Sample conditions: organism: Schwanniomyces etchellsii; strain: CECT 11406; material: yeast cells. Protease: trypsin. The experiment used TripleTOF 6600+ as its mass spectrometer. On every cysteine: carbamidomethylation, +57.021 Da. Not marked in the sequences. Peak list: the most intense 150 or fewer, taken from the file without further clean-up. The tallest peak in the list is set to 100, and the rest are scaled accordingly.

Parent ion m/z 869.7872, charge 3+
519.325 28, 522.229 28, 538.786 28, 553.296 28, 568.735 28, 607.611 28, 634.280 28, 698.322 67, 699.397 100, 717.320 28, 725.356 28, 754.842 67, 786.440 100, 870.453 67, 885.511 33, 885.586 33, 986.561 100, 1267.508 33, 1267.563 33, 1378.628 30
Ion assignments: b5 634.280; b11 2+ 698.322; y7 699.397; y8 786.440; y9 885.511; y10 986.561; b10 1267.563; b11-NH3 1378.628
Candidate: NIYQDRYQGEQLITVSGEAPVVK
Chance of being right: 90%
PTMs: none | Share of listed intensity explained: 54% | Bonds covered: 7 of 22 | Neutral mass: 2606.340 Da | Order not fixed by the main ion series: N1-D5, R6-E10, G17-K23